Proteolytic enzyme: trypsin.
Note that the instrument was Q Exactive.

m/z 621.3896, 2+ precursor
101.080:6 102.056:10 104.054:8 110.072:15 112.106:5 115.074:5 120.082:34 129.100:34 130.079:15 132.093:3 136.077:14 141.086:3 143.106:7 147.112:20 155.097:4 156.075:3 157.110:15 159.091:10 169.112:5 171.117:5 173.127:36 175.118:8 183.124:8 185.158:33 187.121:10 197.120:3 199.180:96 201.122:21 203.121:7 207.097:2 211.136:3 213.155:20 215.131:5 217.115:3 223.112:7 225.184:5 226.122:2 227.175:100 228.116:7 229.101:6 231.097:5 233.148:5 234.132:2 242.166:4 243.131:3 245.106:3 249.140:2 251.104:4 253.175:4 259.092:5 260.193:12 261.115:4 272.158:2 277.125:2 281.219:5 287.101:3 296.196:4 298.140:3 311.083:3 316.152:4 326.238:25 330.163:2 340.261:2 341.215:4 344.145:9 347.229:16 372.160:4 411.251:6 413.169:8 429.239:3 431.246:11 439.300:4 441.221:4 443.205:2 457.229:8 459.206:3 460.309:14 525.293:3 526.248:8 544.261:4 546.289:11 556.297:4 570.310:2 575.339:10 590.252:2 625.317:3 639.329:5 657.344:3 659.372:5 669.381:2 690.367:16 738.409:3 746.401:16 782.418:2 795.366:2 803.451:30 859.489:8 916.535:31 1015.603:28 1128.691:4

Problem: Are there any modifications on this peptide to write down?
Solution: No.

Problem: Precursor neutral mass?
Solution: Mass (neutral) 1240.765 Da, computed as (m/z − 1.00728) × 2.

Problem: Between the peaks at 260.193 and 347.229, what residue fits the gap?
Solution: It works out to 87.036, which fits serine (S) (residue mass 87.032).

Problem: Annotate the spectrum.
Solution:
y1 +K: 147.112
y2 +I: 260.193
y3 +S: 347.229
y4 +L: 460.309
y5 +D: 575.339
y6 +D: 690.367
y7 +L: 803.451
y8 +L: 916.535
y9 +V: 1015.603
y10 +L: 1128.691
b2 +IL: 227.175
a2: 199.180
int. DLS-18: 298.140
int. DLS: 316.152
int. LDD: 344.145
int. LLDD: 457.229

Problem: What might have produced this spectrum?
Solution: ILVLLDDLSIK
Est. probability: 99%

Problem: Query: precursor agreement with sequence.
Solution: The theoretical m/z is 621.3894, which gives an error of +0.3 ppm.